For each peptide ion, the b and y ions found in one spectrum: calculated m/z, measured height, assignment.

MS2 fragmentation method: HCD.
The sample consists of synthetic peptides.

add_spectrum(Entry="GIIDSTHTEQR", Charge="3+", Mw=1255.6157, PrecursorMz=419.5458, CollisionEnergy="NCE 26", mzs=[171.113,175.119,284.197,303.178,335.667,386.191,429.707,432.220,487.220,533.268,543.762,670.327,771.374,858.406,973.433], intensities=[120,30,10,110,120,70,270,40,640,170,1000,110,30,60,40], assignment=["b2+","y1+","b3+","y2+","y5++","y6++","y7++","y3+","y8++","y4+","y9++","y5+","y6+","y7+","y8+"])

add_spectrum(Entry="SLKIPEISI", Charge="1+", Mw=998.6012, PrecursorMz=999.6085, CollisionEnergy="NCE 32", mzs=[201.123,219.134,329.218,332.218,442.302,539.355,558.313,668.398,671.397,781.482], intensities=[140,120,270,110,1000,40,690,180,90,100], assignment=["b2+","y2+","b3+","y3+","b4+","b5+","y5+","b6+","y6+","b7+"])

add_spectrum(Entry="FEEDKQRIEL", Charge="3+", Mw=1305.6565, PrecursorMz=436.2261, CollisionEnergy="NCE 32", mzs=[132.102,277.118,393.745,451.259,467.225,515.780,523.767,530.330,580.301,658.388,786.483,901.510], intensities=[710,310,270,310,240,170,210,530,450,1000,330,460], assignment=["y1+","b2+","y6++","y7++","b7++","y8++","b8++","y4+","y9++","y5+","y6+","y7+"])

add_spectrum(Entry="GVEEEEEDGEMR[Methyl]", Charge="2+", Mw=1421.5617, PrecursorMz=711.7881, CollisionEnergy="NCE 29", mzs=[157.097,286.140,320.175,415.182,449.218,506.239,621.266,633.743,750.309,879.351,1008.394,1137.436,1266.479], intensities=[620,300,120,130,250,250,270,80,880,1000,920,840,410], assignment=["b2+","b3+","y2+","b4+","y3+","y4+","y5+","y10++","y6+","y7+","y8+","y9+","y10+"])

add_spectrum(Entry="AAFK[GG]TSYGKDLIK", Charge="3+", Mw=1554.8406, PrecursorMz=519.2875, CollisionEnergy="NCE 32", mzs=[143.081,147.113,260.197,290.150,337.216,373.281,418.747,462.263,488.308,512.787,532.288,592.291,616.403,633.336,633.856,673.424,707.390,720.367,742.909,836.488,883.431,923.520,1024.567,1183.574,1266.705], intensities=[440,490,130,40,70,150,100,110,160,240,40,70,70,30,750,460,1000,30,300,270,20,400,800,30,40], assignment=["b2+","y1+","y2+","b3+","y6++","y3+","y7++","y8++","y4+","y9++","b4+","b10++","y5+","b5+","y10++","y6+","y11++","b6+","y12++","y7+","b7+","y8+","y9+","b10+","y10+"])

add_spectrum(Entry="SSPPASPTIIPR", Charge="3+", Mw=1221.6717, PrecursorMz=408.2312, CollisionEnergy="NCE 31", mzs=[175.071,175.119,193.132,272.172,369.177,385.256,476.285,498.340,524.811,599.388,696.440,783.472,951.562], intensities=[244,539,26,1000,397,321,26,244,38,192,38,26,77], assignment=["b2+","y1+","y3++","y2+","b4+","y3+","y9++","y4+","y10++","y5+","y6+","y7+","y9+"])

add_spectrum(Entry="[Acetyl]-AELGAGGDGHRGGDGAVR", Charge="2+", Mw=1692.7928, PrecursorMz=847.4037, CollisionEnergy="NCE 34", mzs=[175.119,243.098,356.182,402.246,413.203,462.742,491.252,548.766,605.787,631.316,641.306,669.817,710.814,726.359,907.390,1063.492,1177.534,1292.561,1519.688], intensities=[230,120,70,610,100,50,1000,30,30,90,40,30,50,140,30,30,20,340,60], assignment=["y1+","b2+","b3+","y4+","b4+","y9++","y10++","y11++","y13++","y7+","y14++","y15++","b16++","y16++","b10+","b11+","b13+","b14+","b17+"])

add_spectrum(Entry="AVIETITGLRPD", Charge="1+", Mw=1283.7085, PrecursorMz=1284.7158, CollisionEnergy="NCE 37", mzs=[171.113,231.098,284.197,387.199,413.239,500.283,514.287,557.304,658.352,728.419,771.436,785.440,872.484,1001.526,1054.625,1114.610,1151.678], intensities=[713,1000,798,245,691,138,724,340,234,96,160,149,670,74,489,64,160], assignment=["b2+","y2+","b3+","y3+","b4+","y4+","b5+","y5+","y6+","b7+","y7+","b8+","y8+","y9+","b10+","y10+","b11+"])

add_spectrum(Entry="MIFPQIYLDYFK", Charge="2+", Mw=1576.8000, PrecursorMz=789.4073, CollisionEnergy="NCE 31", mzs=[147.113,245.132,294.181,392.200,457.245,572.271,593.811,667.345,685.356,848.419,893.459,961.503,1089.562,1186.614,1333.683,1446.767], intensities=[100,840,90,110,130,120,730,260,170,350,60,300,160,1000,260,30], assignment=["y1+","b2+","y2+","b3+","y3+","y4+","y9++","y10++","y5+","y6+","b7+","y7+","y8+","y9+","y10+","y11+"])

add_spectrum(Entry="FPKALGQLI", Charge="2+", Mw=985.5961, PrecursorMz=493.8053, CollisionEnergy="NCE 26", mzs=[132.102,245.128,245.186,371.716,373.245,420.271,428.258,430.266,444.261,557.345,614.366,742.425,839.535,855.509], intensities=[230,40,290,270,30,140,190,10,30,70,40,1000,100,390], assignment=["y1+","b2+","y2+","b7++","y3+","y8++","b8++","y4+","b4+","b5+","b6+","b7+","y8+","b8+"])

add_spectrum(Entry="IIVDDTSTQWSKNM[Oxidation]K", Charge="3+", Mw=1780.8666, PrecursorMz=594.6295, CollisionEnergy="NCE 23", mzs=[227.175,326.244,613.795,623.318,671.309,728.822,778.357,809.397,834.898], intensities=[170,10,30,10,50,190,1000,10,110], assignment=["b2+","b3+","y10++","y5+","y11++","y12++","y13++","y6+","y14++"])

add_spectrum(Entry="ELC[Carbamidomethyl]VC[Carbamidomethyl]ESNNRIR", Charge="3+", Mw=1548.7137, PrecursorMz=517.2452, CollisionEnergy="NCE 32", mzs=[175.119,243.134,288.203,380.215,403.165,444.736,524.751,574.285,654.301,710.843], intensities=[60,30,20,130,20,130,1000,670,770,30], assignment=["y1+","b2+","y2+","y6++","b3+","y7++","y8++","y9++","y10++","y11++"])